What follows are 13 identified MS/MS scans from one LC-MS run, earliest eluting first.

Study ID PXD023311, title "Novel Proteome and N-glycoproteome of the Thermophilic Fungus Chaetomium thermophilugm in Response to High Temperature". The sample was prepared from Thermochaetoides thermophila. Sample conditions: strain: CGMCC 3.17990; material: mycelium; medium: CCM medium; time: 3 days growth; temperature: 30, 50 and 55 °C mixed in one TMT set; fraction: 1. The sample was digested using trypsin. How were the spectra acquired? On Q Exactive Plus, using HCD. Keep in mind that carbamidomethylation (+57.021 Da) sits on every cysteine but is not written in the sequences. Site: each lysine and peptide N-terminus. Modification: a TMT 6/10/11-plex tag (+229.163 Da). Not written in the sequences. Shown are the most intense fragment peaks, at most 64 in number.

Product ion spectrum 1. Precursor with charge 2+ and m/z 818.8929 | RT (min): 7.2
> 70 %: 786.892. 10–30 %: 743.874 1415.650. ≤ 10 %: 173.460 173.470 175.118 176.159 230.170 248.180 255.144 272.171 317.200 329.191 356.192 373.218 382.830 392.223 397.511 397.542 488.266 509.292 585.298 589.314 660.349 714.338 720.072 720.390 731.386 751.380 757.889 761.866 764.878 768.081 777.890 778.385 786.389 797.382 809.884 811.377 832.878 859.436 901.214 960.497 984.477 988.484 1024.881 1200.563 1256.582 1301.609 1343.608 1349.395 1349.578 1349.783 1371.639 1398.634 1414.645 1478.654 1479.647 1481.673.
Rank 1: SGNTAAQEM[Oxidation]ETPR
Match probability: 0.90
Alternatives: nothing close
Modifications: oxidation on M9
Formula: C62[13C]4H110N19[15N]O26S
Monoisotopic mass: 1635.7725 Da
Mass error: -0.8 ppm
Protein's organism: Chaetomium thermophilum
Interpreted peaks: 175.118 y1 | 272.171 y2 | 373.218 y3 | 317.200 b1 | 488.266 b3 | 589.314 b4 | 660.349 b5 | 731.386 b6 | 859.436 b7 | 988.484 b8 | 255.144 y2-NH3 | 356.192 y3-NH3 | 585.298 y5-CH4SO | 714.338 y6-CH4SO | 984.477 y9-CH4SO | 1256.582 y12-CH4SO | 1200.563 b10-CH4SO | 1301.609 b11-CH4SO | 960.497 a8 | 786.892 precursor-CH4SO++ | 809.884 precursor-H2O++ | 230.170 intact tag

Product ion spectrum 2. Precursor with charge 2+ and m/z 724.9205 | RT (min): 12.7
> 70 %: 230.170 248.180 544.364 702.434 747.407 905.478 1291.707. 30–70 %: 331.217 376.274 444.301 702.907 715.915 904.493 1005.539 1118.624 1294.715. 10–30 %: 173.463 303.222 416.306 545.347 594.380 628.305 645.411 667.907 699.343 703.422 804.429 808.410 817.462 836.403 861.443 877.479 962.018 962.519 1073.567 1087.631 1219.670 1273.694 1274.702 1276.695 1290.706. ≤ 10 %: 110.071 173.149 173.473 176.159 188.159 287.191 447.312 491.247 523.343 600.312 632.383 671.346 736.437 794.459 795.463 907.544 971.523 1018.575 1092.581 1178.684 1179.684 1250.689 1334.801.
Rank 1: TITSDGTPAK
Match probability: 0.99
Alternatives: nothing close
Modifications: only the fixed ones
Formula: C57[13C]8H111N13[15N]2O21
Monoisotopic mass: 1447.8288 Da
Mass error: -1.6 ppm
Protein's organism: Chaetomium thermophilum
Interpreted peaks: 376.274 y1 | 447.312 y2 | 544.364 y3 | 645.411 y4 | 702.434 y5 | 817.462 y6 | 904.493 y7 | 1005.539 y8 | 1118.624 y9 | 331.217 b1 | 444.301 b2 | 545.347 b3 | 632.383 b4 | 747.407 b5 | 804.429 b6 | 905.478 b7 | 1073.567 b9 | 303.222 a1 | 416.306 a2 | 877.479 a7 | 715.915 precursor-H2O++ | 230.170 intact tag

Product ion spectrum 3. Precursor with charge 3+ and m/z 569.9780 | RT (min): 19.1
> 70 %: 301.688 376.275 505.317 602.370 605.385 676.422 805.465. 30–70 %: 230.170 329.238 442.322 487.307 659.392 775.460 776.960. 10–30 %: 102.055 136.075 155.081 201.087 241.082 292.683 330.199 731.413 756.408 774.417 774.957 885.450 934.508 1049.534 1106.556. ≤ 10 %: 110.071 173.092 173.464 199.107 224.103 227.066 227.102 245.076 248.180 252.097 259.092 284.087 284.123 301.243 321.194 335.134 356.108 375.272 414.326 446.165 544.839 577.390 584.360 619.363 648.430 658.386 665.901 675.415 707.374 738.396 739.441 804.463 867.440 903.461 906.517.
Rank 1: VIYAEEDGPEK
Match probability: 0.99
Alternatives: nothing close
Modifications: only the fixed ones
Formula: C71[13C]8H124N14[15N]2O25
Monoisotopic mass: 1706.9133 Da
Mass error: -0.6 ppm
Protein's organism: Chaetomium thermophilum
Interpreted peaks: 376.275 y1 | 505.317 y2 | 602.370 y3 | 301.688 y3++ | 659.392 y4 | 330.199 y4++ | 774.417 y5 | 903.461 y6 | 329.238 b1 | 442.322 b2 | 605.385 b3 | 676.422 b4 | 805.465 b5 | 934.508 b6 | 1049.534 b7 | 1106.556 b8 | 487.307 y2-H2O | 584.360 y3-H2O | 292.683 y3-H2O++ | 321.194 y4-H2O++ | 756.408 y5-H2O | 885.450 y6-H2O | 301.243 a1 | 414.326 a2 | 577.390 a3 | 648.430 a4 | 906.517 a6 | 155.081 GP internal | 173.092 AE-CO internal | 199.107 PE-CO internal | 201.087 AE internal | 227.066 ED-H2O internal | 227.102 PE internal | 241.082 EE-H2O internal | 245.076 ED internal | 259.092 EE internal | 284.123 GPE internal | 102.055 E immonium | 136.075 Y immonium | 230.170 intact tag

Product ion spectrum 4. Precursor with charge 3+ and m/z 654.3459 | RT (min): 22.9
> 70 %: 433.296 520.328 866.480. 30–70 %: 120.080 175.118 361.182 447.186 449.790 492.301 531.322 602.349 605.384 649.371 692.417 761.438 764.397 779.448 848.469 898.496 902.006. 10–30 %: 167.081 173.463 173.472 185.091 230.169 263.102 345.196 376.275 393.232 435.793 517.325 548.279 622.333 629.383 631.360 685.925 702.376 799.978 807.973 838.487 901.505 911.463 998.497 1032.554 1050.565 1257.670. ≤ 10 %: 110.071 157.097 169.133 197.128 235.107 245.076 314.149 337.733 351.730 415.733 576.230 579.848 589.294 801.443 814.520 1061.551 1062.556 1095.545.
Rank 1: YVLSSSPSFDESGK
Match probability: 0.99
Alternatives: nothing close
Modifications: only the fixed ones
Formula: C82[13C]8H139N17[15N]2O29
Monoisotopic mass: 1960.0195 Da
Mass error: -1.9 ppm
Protein's organism: Chaetomium thermophilum
Interpreted peaks: 376.275 y1 | 433.296 y2 | 520.328 y3 | 649.371 y4 | 764.397 y5 | 911.463 y6 | 998.497 y7 | 1095.545 y8 | 548.279 y8++ | 393.232 b1 | 492.301 b2 | 605.384 b3 | 692.417 b4 | 779.448 b5 | 866.480 b6 | 1050.565 b8 | 631.360 y4-H2O | 761.438 b5-H2O | 848.469 b6-H2O | 1032.554 b8-H2O | 838.487 a6 | 157.097 SP-CO internal | 167.081 SP-H2O internal | 185.091 SP internal | 235.107 SF internal | 245.076 DE internal | 263.102 FD internal | 447.186 PSFD internal | 576.230 PSFDE internal | 120.080 F immonium | 230.169 intact tag
Probably co-isolated: DKPVYPVILDADR (3+), giving 175.118 y1 | 361.182 y3 | 589.294 y5 | 702.376 y6 | 801.443 y7 | 898.496 y8

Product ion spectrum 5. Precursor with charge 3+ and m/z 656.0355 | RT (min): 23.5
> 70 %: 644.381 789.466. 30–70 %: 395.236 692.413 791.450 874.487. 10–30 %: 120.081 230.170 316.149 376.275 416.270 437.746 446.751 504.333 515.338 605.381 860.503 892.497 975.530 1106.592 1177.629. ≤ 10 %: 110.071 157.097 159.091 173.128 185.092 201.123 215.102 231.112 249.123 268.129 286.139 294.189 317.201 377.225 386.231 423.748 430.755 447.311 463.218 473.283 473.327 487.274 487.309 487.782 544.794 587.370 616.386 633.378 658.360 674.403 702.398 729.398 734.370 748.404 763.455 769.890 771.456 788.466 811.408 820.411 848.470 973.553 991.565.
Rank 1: SVVEFTVDAPSTQK
Match probability: 0.99
Alternatives: nothing close
Modifications: only the fixed ones
Formula: C82[13C]8H146N18[15N]2O28
Monoisotopic mass: 1965.0825 Da
Mass error: +1.1 ppm
Protein's organism: Chaetomium thermophilum
Interpreted peaks: 376.275 y1 | 504.333 y2 | 605.381 y3 | 692.413 y4 | 789.466 y5 | 395.236 y5++ | 860.503 y6 | 430.755 y6++ | 975.530 y7 | 317.201 b1 | 416.270 b2 | 515.338 b3 | 644.381 b4 | 791.450 b5 | 892.497 b6 | 991.565 b7 | 1106.592 b8 | 1177.629 b9 | 487.309 y2-NH3 | 587.370 y3-H2O | 294.189 y3-H2O++ | 674.403 y4-H2O | 771.456 y5-H2O | 386.231 y5-H2O++ | 874.487 b6-H2O | 973.553 b7-H2O | 616.386 a4 | 763.455 a5 | 157.097 PS-CO internal | 173.128 TV-CO internal | 185.092 PS internal | 201.123 TV internal | 215.102 VD internal | 231.112 FT-H2O internal | 249.123 FT internal | 286.139 VDA internal | 316.149 TVD internal | 463.218 FTVD internal | 120.081 F immonium | 230.170 intact tag

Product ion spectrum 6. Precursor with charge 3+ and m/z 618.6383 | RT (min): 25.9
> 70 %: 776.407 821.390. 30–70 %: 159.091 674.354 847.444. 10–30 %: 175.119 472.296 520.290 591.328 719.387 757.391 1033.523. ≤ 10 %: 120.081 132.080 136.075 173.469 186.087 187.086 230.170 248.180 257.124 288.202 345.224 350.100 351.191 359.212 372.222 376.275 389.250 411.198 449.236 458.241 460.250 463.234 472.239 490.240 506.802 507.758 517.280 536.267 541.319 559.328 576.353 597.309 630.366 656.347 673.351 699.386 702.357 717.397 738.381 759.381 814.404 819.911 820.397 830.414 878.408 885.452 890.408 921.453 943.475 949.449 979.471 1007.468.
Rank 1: EISDM[Oxidation]WAGQAMTLR
Match probability: 0.99
Alternatives: nothing close
Modifications: oxidation on M5
Formula: C76[13C]4H129N20[15N]O25S2
Monoisotopic mass: 1852.9014 Da
Mass error: -4.5 ppm
Protein's organism: Chaetomium thermophilum
Interpreted peaks: 175.119 y1 | 288.202 y2 | 389.250 y3 | 520.290 y4 | 591.328 y5 | 719.387 y6 | 776.407 y7 | 847.444 y8 | 1033.523 y9 | 359.212 b1 | 472.296 b2 | 559.328 b3 | 674.354 b4 | 821.390 b5 | 1007.468 b6 | 372.222 y3-NH3 | 702.357 y6-NH3 | 351.191 y6-H2O++ | 759.381 y7-NH3 | 830.414 y8-NH3 | 541.319 b3-H2O | 656.347 b4-H2O | 757.391 b5-CH4SO | 943.475 b6-CH4SO | 979.471 a6 | 597.309 precursor-CH4SO+++ | 186.087 GQ internal | 257.124 AGQ internal | 350.100 SDM[Oxidation] internal | 159.091 W immonium | 230.170 intact tag

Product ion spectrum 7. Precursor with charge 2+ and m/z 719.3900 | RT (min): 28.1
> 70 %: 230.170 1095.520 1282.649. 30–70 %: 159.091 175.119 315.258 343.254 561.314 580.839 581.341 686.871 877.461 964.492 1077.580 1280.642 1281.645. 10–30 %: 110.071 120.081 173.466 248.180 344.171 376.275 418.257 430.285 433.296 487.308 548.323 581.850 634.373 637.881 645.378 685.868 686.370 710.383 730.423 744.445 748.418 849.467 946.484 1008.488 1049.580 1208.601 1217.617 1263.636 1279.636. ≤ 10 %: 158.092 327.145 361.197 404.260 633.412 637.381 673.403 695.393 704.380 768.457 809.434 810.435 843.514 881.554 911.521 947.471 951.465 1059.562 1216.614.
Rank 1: ISGFNESLWR
Match probability: 0.99
Alternatives: nothing close
Modifications: only the fixed ones
Formula: C63[13C]4H101N16[15N]O18
Monoisotopic mass: 1436.7615 Da
Mass error: +2.7 ppm
Protein's organism: Chaetomium thermophilum
Interpreted peaks: 175.119 y1 | 361.197 y2 | 561.314 y4 | 951.465 y7 | 1008.488 y8 | 1095.520 y9 | 343.254 b1 | 430.285 b2 | 487.308 b3 | 634.373 b4 | 748.418 b5 | 877.461 b6 | 964.492 b7 | 1077.580 b8 | 158.092 y1-NH3 | 344.171 y2-NH3 | 946.484 b7-H2O | 947.471 b7-NH3 | 1059.562 b8-H2O | 315.258 a1 | 849.467 a6 | 1049.580 a8 | 710.383 precursor-H2O++ | 120.081 F immonium | 159.091 W immonium | 230.170 intact tag

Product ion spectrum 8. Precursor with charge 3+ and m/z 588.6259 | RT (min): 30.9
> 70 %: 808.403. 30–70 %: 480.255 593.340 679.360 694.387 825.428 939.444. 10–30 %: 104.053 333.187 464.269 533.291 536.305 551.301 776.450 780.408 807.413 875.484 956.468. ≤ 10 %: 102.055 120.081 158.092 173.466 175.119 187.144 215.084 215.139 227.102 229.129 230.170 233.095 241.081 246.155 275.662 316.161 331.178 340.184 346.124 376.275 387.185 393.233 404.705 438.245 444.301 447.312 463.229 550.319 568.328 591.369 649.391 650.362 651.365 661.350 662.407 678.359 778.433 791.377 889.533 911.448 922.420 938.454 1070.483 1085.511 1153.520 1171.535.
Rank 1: YASQEMMTIFSAR
Match probability: 0.99
Alternatives: nothing close
Modifications: only the fixed ones
Formula: C74[13C]4H123N18[15N]O23S2
Monoisotopic mass: 1762.8585 Da
Mass error: -1.5 ppm
Protein's organism: Chaetomium thermophilum
Interpreted peaks: 175.119 y1 | 246.155 y2 | 333.187 y3 | 480.255 y4 | 593.340 y5 | 694.387 y6 | 825.428 y7 | 956.468 y8 | 1085.511 y9 | 393.233 b1 | 464.269 b2 | 551.301 b3 | 679.360 b4 | 808.403 b5 | 939.444 b6 | 1070.483 b7 | 1171.535 b8 | 158.092 y1-NH3 | 229.129 y2-NH3 | 316.161 y3-NH3 | 463.229 y4-NH3 | 807.413 y7-H2O | 404.705 y7-NH3++ | 938.454 y8-H2O | 533.291 b3-H2O | 661.350 b4-H2O | 791.377 b5-NH3 | 922.420 b6-NH3 | 1153.520 b8-H2O | 651.365 a4 | 780.408 a5 | 911.448 a6 | 187.144 TI-CO internal | 215.084 MT-H2O internal | 215.139 TI internal | 233.095 MT internal | 102.055 E immonium | 104.053 M immonium | 120.081 F immonium | 230.170 intact tag
Probably co-isolated: TIFANLPEICK (3+), giving 376.275 y1 | 444.301 b2 | 536.305 y2 | 591.369 b3 | 649.391 y3 | 662.407 b4 | 776.450 b5 | 778.433 y4 | 875.484 y5 | 889.533 b6

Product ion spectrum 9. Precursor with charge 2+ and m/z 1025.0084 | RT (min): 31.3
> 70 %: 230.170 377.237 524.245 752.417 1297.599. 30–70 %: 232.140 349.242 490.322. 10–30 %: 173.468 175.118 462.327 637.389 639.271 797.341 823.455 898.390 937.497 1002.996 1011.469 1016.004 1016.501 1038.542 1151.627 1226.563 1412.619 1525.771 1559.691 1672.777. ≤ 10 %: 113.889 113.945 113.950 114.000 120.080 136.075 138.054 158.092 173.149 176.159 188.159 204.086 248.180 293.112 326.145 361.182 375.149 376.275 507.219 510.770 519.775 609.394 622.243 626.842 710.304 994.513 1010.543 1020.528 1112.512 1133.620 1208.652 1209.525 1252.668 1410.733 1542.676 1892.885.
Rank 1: FIFDANTLTSADYEGR
Match probability: 0.99
Alternatives: nothing close
Modifications: only the fixed ones
Formula: C89[13C]4H138N21[15N]O30
Monoisotopic mass: 2048.0054 Da
Mass error: -1.5 ppm
Protein's organism: Chaetomium thermophilum
Interpreted peaks: 175.118 y1 | 232.140 y2 | 361.182 y3 | 524.245 y4 | 639.271 y5 | 710.304 y6 | 797.341 y7 | 898.390 y8 | 1011.469 y9 | 1112.512 y10 | 1226.563 y11 | 1297.599 y12 | 1412.619 y13 | 1559.691 y14 | 1672.777 y15 | 377.237 b1 | 490.322 b2 | 637.389 b3 | 752.417 b4 | 823.455 b5 | 937.497 b6 | 1038.542 b7 | 1151.627 b8 | 1252.668 b9 | 1410.733 b11 | 1525.771 b12 | 158.092 y1-NH3 | 507.219 y4-NH3 | 622.243 y5-NH3 | 1209.525 y11-NH3 | 1542.676 y14-NH3 | 1020.528 b7-H2O | 1133.620 b8-H2O | 349.242 a1 | 462.327 a2 | 609.394 a3 | 1010.543 a7 | 1016.004 precursor-H2O++ | 1016.501 precursor-NH3++ | 293.112 YE internal | 375.149 TSAD internal | 120.080 F immonium | 136.075 Y immonium | 230.170 intact tag

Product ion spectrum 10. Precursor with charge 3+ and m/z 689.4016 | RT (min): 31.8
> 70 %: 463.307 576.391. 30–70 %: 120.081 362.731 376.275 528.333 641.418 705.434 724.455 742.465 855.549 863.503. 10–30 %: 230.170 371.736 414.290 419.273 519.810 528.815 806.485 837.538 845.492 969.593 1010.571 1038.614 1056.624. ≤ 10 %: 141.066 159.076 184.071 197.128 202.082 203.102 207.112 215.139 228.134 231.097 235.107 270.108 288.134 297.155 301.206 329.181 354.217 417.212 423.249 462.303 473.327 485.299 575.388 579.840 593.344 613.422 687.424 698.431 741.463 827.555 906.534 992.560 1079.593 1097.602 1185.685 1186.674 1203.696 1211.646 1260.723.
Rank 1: AINITLNSFGTELSK
Match probability: 0.99
Alternatives: nothing close
Modifications: only the fixed ones
Formula: C87[13C]8H158N20[15N]2O28
Monoisotopic mass: 2065.1825 Da
Mass error: +0.2 ppm
Protein's organism: Chaetomium thermophilum
Interpreted peaks: 376.275 y1 | 463.307 y2 | 576.391 y3 | 705.434 y4 | 806.485 y5 | 863.503 y6 | 1010.571 y7 | 1097.602 y8 | 1211.646 y9 | 301.206 b1 | 414.290 b2 | 528.333 b3 | 641.418 b4 | 742.465 b5 | 855.549 b6 | 969.593 b7 | 1056.624 b8 | 1203.696 b9 | 1260.723 b10 | 687.424 y4-H2O | 845.492 y6-H2O | 423.249 y6-H2O++ | 992.560 y7-H2O | 1079.593 y8-H2O | 724.455 b5-H2O | 837.538 b6-H2O | 1038.614 b8-H2O | 1185.685 b9-H2O | 1186.674 b9-NH3 | 613.422 a4 | 827.555 a6 | 141.066 GT-H2O internal | 159.076 GT internal | 184.071 NS-H2O internal | 197.128 IT-H2O internal | 202.082 NS internal | 203.102 TE-CO internal | 207.112 SF-CO internal | 215.139 IT internal | 228.134 IN internal | 231.097 TE internal | 235.107 SF internal | 329.181 NIT internal | 120.081 F immonium | 230.170 intact tag

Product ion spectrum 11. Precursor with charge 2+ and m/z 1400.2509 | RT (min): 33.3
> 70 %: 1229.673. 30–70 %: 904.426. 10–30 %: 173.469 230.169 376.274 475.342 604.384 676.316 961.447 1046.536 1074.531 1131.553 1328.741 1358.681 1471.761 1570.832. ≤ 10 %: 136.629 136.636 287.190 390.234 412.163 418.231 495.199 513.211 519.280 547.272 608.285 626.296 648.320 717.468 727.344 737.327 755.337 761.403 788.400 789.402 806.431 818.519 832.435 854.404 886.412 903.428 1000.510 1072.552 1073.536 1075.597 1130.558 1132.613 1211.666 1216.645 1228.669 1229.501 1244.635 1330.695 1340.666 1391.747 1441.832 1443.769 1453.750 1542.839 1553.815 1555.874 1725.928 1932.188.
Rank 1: GMEELDGIGLNIVPGPCTIEVK
Match probability: 0.99
Alternatives: nothing close
Modifications: only the fixed ones
Formula: C117[13C]8H209N27[15N]2O38S2
Monoisotopic mass: 2798.4964 Da
Mass error: -3.3 ppm
Protein's organism: Chaetomium thermophilum
Interpreted peaks: 376.274 y1 | 475.342 y2 | 604.384 y3 | 717.468 y4 | 818.519 y5 | 1075.597 y7 | 1132.613 y8 | 1229.673 y9 | 1328.741 y10 | 1441.832 y11 | 1555.874 y12 | 287.190 b1 | 418.231 b2 | 547.272 b3 | 676.316 b4 | 789.402 b5 | 904.426 b6 | 961.447 b7 | 1074.531 b8 | 1131.553 b9 | 1244.635 b10 | 1358.681 b11 | 1471.761 b12 | 1570.832 b13 | 1211.666 y9-H2O | 886.412 b6-H2O | 1340.666 b11-H2O | 1453.750 b12-H2O | 1553.815 b13-NH3 | 390.234 a2 | 519.280 a3 | 648.320 a4 | 761.403 a5 | 1046.536 a8 | 1216.645 a10 | 1443.769 a12 | 1542.839 a13 | 1391.747 precursor-NH3++ | 412.163 PGPC internal | 513.211 PGPCT internal | 626.296 PGPCTI internal | 230.169 intact tag

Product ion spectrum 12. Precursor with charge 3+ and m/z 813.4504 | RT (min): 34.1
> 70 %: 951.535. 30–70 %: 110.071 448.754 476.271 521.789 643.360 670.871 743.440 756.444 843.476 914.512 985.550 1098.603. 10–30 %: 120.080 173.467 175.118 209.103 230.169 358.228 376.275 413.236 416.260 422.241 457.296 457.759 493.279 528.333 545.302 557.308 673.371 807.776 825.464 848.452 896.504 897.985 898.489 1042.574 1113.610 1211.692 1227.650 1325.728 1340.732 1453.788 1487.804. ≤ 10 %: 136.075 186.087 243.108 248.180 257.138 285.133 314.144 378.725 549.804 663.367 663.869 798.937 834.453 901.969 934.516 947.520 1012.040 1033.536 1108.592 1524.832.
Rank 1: QVADLSAAGANLFHAVVELQR
Match probability: 0.99
Alternatives: nothing close
Modifications: only the fixed ones
Formula: C105[13C]4H177N30[15N]O32
Monoisotopic mass: 2437.3280 Da
Mass error: +0.5 ppm
Protein's organism: Chaetomium thermophilum
Interpreted peaks: 175.118 y1 | 416.260 y3 | 545.302 y4 | 743.440 y6 | 951.535 y8 | 476.271 y8++ | 1098.603 y9 | 549.804 y9++ | 1211.692 y10 | 1325.728 y11 | 663.367 y11++ | 1453.788 y13 | 1524.832 y14 | 898.489 y17++ | 358.228 b1 | 457.296 b2 | 528.333 b3 | 643.360 b4 | 756.444 b5 | 843.476 b6 | 914.512 b7 | 985.550 b8 | 1042.574 b9 | 1113.610 b10 | 1227.650 b11 | 1340.732 b12 | 1487.804 b13 | 848.452 b15++ | 897.985 b16++ | 947.520 b17++ | 1012.040 b18++ | 934.516 y8-NH3 | 825.464 b6-H2O | 896.504 b7-H2O | 807.776 precursor-NH3+++ | 186.087 AN internal | 209.103 HA internal | 243.108 GAN internal | 257.138 FH-CO internal | 285.133 FH internal | 314.144 AGAN internal | 110.071 H immonium | 120.080 F immonium | 230.169 intact tag | 663.869 y11++ 13C

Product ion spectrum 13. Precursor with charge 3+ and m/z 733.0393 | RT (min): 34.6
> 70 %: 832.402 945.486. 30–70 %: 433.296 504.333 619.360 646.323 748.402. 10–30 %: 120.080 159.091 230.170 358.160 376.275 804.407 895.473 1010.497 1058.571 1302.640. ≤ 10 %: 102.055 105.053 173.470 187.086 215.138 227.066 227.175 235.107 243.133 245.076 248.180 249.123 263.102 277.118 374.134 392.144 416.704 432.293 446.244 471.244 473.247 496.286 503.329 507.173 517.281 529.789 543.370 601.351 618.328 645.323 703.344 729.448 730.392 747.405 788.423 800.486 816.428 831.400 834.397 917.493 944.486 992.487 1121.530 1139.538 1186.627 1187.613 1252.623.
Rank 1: TDAEWILEDFEDAGK
Match probability: 0.99
Alternatives: nothing close
Modifications: only the fixed ones
Formula: C93[13C]8H151N19[15N]2O33
Monoisotopic mass: 2196.0992 Da
Mass error: -1.4 ppm
Protein's organism: Chaetomium thermophilum
Interpreted peaks: 376.275 y1 | 433.296 y2 | 504.333 y3 | 619.360 y4 | 748.402 y5 | 895.473 y6 | 1010.497 y7 | 1139.538 y8 | 1252.623 y9 | 446.244 b2 | 517.281 b3 | 646.323 b4 | 832.402 b5 | 945.486 b6 | 1058.571 b7 | 1187.613 b8 | 1302.640 b9 | 601.351 y4-H2O | 730.392 y5-H2O | 992.487 y7-H2O | 1121.530 y8-H2O | 618.328 a4 | 804.407 a5 | 917.493 a6 | 215.138 LE-CO internal | 227.066 ED-H2O internal | 227.175 IL internal | 235.107 DF-CO internal | 243.133 LE internal | 245.076 ED internal | 249.123 FE-CO internal | 263.102 DF internal | 277.118 FE internal | 358.160 LED internal | 374.134 EDF-H2O internal | 392.144 EDF internal | 471.244 ILED internal | 507.173 DFED internal | 102.055 E immonium | 120.080 F immonium | 159.091 W immonium | 230.170 intact tag